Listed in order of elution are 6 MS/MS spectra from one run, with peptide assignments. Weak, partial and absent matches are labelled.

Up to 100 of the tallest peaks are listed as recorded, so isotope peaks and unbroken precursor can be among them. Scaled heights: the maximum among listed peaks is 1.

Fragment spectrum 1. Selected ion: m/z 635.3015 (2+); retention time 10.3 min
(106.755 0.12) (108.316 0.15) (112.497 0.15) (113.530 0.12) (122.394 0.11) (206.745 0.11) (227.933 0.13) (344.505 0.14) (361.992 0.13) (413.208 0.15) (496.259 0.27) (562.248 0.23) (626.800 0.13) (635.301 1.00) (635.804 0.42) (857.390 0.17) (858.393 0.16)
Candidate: YDADRVHHEK
Certainty: probable, 90%
Bonds covered: 3 of 9
Species: Eubacterium maltosivorans
Stretches of unproven order: Y1-D2, A3-H7, H8-E9
What each peak is: [(413.21, "y3"), (496.26, "y8++"), (562.25, "b9++"), (626.80, "precursor-NH3++"), (635.30, "precursor++"), (635.80, "precursor++ M+1"), (857.39, "b7"), (858.39, "b7 M+1")]

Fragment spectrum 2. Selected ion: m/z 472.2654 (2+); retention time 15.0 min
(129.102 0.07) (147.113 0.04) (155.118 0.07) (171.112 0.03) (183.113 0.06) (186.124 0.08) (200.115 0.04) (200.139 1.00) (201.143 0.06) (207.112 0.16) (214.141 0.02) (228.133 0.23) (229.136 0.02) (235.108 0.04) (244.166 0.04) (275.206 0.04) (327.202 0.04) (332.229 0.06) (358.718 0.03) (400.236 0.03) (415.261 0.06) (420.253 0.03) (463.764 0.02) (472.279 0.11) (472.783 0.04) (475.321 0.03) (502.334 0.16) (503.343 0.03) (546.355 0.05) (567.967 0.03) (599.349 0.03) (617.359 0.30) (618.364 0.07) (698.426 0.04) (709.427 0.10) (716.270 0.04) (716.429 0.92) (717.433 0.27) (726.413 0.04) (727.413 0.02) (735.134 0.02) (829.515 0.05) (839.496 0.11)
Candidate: SFYAISKK
Certainty: probable, 90%
Bonds covered: 5 of 7
Species: Eubacterium maltosivorans
Stretches of unproven order: S1-F2, I5-S6
What each peak is: [(129.10, "y1-H2O"), (147.11, "y1"), (207.11, "a2"), (235.11, "b2"), (275.21, "y2"), (475.32, "y4"), (546.36, "y5"), (709.43, "y6")]
Probable co-eluting peptide: NIVDGLGKK [z=2] - b2 228.13, b3 327.20, y3 332.23, y5 502.33, y6 617.36, y7 716.43, y8 829.52

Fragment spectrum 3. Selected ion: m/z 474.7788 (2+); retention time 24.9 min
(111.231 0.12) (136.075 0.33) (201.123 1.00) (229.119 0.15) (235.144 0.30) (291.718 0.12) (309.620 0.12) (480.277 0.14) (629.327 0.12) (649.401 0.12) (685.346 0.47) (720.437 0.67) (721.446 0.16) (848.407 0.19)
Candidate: DIANIFKK
Certainty: probable, 90%
Bonds covered: 2 of 7
Species: Eubacterium maltosivorans
Stretches of unproven order: D1-I2, N4-K8
What each peak is: [(201.12, "a2"), (229.12, "b2"), (649.40, "y5"), (720.44, "y6"), (721.45, "y6 M+1")]

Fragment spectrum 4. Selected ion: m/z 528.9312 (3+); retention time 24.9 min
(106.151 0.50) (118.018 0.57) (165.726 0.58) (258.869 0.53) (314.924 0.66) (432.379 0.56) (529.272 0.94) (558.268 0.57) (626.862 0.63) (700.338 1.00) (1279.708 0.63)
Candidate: KEWNEVVDGHFPK
Certainty: possible, 60%
Close rivals: something else (possible, 40%)
What each peak is: [(558.27, "b4"), (700.34, "y6")]

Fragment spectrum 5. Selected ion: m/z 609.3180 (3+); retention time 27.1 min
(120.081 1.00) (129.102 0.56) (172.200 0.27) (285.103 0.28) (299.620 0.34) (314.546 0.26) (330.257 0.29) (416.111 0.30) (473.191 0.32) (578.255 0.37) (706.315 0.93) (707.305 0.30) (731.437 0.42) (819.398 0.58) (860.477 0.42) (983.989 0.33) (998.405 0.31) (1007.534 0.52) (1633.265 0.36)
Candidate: ERYEQIFEVEDLKK
Certainty: probable, 90%
Bonds covered: 5 of 13
Species: Eubacterium maltosivorans
Stretches of unproven order: E1-E4, V9-K14
What each peak is: [(120.08, "F immonium"), (129.10, "y1-H2O"), (578.26, "b4"), (706.32, "b5"), (731.44, "y6"), (819.40, "b6"), (860.48, "y7"), (1007.53, "y8")]

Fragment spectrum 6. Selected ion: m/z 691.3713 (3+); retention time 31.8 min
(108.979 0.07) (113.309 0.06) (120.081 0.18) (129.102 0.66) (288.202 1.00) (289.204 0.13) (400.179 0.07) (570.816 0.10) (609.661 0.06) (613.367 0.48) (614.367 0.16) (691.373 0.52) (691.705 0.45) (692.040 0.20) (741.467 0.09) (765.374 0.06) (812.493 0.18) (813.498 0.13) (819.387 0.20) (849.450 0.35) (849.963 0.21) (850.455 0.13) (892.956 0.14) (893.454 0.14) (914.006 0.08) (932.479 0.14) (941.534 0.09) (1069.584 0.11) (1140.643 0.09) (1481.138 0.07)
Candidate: (ac)-GFKSDIEIAQEAKPLDIR
Certainty: confident, 99%
Bonds covered: 9 of 17
Species: Eubacterium maltosivorans
Stretches of unproven order: G1-K3, S4-E7, P14-D16, I17-R18
What each peak is: [(120.08, "F immonium"), (288.20, "y2"), (289.20, "y2 M+1"), (400.18, "AQEA internal"), (570.82, "y10++"), (613.37, "y5"), (614.37, "y5 M+1"), (691.37, "precursor+++"), (691.71, "precursor+++ M+1"), (692.04, "precursor+++ M+2"), (741.47, "y6"), (812.49, "y7"), (813.50, "y7 M+1"), (819.39, "b7"), (849.45, "y15++"), (892.96, "b16++"), (893.45, "b16++ M+1"), (932.48, "b8"), (941.53, "y8"), (1069.58, "y9"), (1140.64, "y10")]

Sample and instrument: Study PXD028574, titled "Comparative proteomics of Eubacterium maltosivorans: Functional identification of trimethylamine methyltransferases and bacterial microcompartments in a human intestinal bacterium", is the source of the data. Taxon: Eubacterium maltosivorans. Conditions of this sample: material: cells; medium: basal medium with 2.5 g/L peptone and 2.5 g/L yeast extract; treatment: choline; dose: 20 mM; time: late exponential phase. Digestion enzyme: trypsin. Note that the data were acquired on Orbitrap Exploris 480 with HCD fragmentation.